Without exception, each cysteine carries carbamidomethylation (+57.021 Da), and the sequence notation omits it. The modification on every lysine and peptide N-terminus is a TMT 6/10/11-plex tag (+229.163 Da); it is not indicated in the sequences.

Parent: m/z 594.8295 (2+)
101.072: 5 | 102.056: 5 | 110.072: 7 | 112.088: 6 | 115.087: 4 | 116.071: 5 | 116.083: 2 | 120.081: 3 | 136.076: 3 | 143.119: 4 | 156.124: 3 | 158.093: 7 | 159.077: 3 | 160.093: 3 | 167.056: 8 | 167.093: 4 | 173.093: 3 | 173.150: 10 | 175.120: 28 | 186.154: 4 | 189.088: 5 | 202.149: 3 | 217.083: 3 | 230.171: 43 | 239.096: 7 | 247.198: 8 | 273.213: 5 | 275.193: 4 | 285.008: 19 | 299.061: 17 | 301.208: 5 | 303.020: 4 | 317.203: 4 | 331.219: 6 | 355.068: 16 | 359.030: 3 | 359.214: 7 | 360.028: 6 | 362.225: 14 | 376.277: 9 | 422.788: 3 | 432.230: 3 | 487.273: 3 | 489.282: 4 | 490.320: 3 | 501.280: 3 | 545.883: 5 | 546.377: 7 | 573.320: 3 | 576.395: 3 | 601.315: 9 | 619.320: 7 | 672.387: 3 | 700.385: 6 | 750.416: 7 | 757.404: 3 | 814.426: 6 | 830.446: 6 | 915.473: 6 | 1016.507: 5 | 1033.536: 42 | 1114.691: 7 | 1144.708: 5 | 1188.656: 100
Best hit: EQNVGGTVR [99%]
Mods: only the fixed ones
Elemental formula: C46[13C]4H86N15[15N]O17
Calculated monoisotopic mass: 1187.6461 Da
Share of listed intensity explained: 46%
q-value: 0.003
Protein's organism: Cupriavidus necator
Order not shown by the fragments: none
Interpreted peaks:
101.072: 5 imm. Q | 102.056: 5 imm. E | 110.072: 7 n/a | 112.088: 6 imm. R-NH3 | 115.087: 4 n/a | 116.071: 5 n/a | 116.083: 2 n/a | 120.081: 3 n/a | 136.076: 3 n/a | 143.119: 4 n/a | 156.124: 3 n/a | 158.093: 7 y1-NH3 | 159.077: 3 n/a | 160.093: 3 n/a | 167.056: 8 n/a | 167.093: 4 n/a | 173.093: 3 n/a | 173.150: 10 n/a | 175.120: 28 y1 | 186.154: 4 n/a | 189.088: 5 n/a | 202.149: 3 n/a | 217.083: 3 n/a | 230.171: 43 whole tag | 239.096: 7 n/a | 247.198: 8 n/a | 273.213: 5 n/a | 275.193: 4 n/a | 285.008: 19 n/a | 299.061: 17 n/a | 301.208: 5 n/a | 303.020: 4 n/a | 317.203: 4 n/a | 331.219: 6 a1 | 355.068: 16 n/a | 359.030: 3 n/a | 359.214: 7 b1 | 360.028: 6 n/a | 362.225: 14 n/a | 376.277: 9 n/a | 422.788: 3 n/a | 432.230: 3 n/a | 487.273: 3 b2 | 489.282: 4 y5 | 490.320: 3 n/a | 501.280: 3 n/a | 545.883: 5 n/a | 546.377: 7 n/a | 573.320: 3 a3 | 576.395: 3 n/a | 601.315: 9 b3 | 619.320: 7 n/a | 672.387: 3 a4 | 700.385: 6 b4 | 750.416: 7 n/a | 757.404: 3 b5 | 814.426: 6 b6 | 830.446: 6 y8 | 915.473: 6 b7 | 1016.507: 5 n/a | 1033.536: 42 n/a | 1114.691: 7 n/a | 1144.708: 5 n/a | 1188.656: 100 precursor

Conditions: Sample organism: Cupriavidus necator H16. Conditions of this sample: strain: H16; material: cells. Digested with trypsin. The instrument in this experiment was Q Exactive. Fragment peaks have been charge-reduced to 1+ wherever their charge could be determined.